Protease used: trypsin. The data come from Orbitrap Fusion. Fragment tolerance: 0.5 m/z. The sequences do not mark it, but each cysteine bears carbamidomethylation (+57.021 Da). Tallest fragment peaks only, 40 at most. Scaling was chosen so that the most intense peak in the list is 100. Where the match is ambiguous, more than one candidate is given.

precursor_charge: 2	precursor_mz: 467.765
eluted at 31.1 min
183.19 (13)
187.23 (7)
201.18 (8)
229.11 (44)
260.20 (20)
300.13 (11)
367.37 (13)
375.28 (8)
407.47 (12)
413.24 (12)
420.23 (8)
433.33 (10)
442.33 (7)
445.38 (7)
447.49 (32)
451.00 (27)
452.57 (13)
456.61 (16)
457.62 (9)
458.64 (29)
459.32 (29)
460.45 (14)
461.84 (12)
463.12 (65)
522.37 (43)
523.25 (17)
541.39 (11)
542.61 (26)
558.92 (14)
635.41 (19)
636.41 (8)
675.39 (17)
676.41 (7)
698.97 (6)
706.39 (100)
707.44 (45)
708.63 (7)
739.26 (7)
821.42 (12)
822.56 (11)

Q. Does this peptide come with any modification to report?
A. Negative.

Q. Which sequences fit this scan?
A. IDALFDLK
Probability correct: 0.99

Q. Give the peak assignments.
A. y2 +LK = 260.20; y3 +D = 375.28; y4 +F = 522.37; y5 +L = 635.41; y6 +A = 706.39; y7 +D = 821.42; b2 +ID = 229.11; b3 +A = 300.13; b4 +L = 413.24; b6 +FD = 675.39; a2 = 201.18; precursor-18^2 = 458.64; y4 iso1 = 523.25; y5 iso1 = 636.41; b6 iso1 = 676.41; y6 iso1 = 707.44

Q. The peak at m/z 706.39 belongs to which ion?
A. You are looking at y6 at m/z 706.39, which corresponds to the last 6 residues (ALFDLK), charge 1+.

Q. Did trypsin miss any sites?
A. Zero missed sites.

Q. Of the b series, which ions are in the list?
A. b2, b3, b4 and b6.